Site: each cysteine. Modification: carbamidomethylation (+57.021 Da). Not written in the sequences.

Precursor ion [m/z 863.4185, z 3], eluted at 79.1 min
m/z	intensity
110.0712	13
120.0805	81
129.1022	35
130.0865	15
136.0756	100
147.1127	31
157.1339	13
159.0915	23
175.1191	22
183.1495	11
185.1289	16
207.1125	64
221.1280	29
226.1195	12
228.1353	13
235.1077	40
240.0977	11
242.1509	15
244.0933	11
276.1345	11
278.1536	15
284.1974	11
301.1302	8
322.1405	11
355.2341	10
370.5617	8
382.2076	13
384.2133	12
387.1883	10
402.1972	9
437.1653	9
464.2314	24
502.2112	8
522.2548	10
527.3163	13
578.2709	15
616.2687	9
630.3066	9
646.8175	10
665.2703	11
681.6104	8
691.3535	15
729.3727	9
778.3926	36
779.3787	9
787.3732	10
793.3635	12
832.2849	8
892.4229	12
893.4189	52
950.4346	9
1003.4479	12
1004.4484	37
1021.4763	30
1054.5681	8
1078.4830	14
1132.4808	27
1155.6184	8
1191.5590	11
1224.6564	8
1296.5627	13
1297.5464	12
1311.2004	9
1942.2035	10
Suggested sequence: YASDLDKVEGLTFQQN[+0.9840]SLNWMK (98%)
Mods: deamidation on N16
Formula: C115H174N28O38S
Precursor error: +2.8 ppm
Matched intensity: 62%
Bonds covered: 14 of 21
Protein: Angiotensinogen (AGT, P01019)
Protein positions: 340-361
Organism: Homo sapiens
Observed mass: 2587.234 Da
Explained peaks: y(1) = 147.11; y(2) = 278.15; y(3) = 464.23; y(4) = 578.27; y(5) = 691.35; y(6) = 778.39; y(7) = 893.42; b(2) = 235.11; b(3) = 322.14; b(4) = 437.17; b(6) = 665.27; b(7) = 793.36; b(9) = 1021.48; b(12)^2 = 646.82; y(1)-H2O = 129.10; y(1)-NH3 = 130.09; y(8)-H2O = 1003.45; b(9)-NH3 = 1004.45; a(2) = 207.11; int. LN = 228.14; int. QN[+0.9840] = 244.09; int. FQ = 276.13; int. NW = 301.13; int. ASDL = 387.19; F immonium = 120.08; Y immonium = 136.08; W immonium = 159.09

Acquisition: Material from Homo sapiens was analysed. The sample: clinical group: histologically normal; time: adult; material: ovary; extract: basic reversed-phase peptide fractionation; method: basic reversed-phase fractionation, LTQ Orbitrap Elite; fraction: 18. Fragmented using HCD.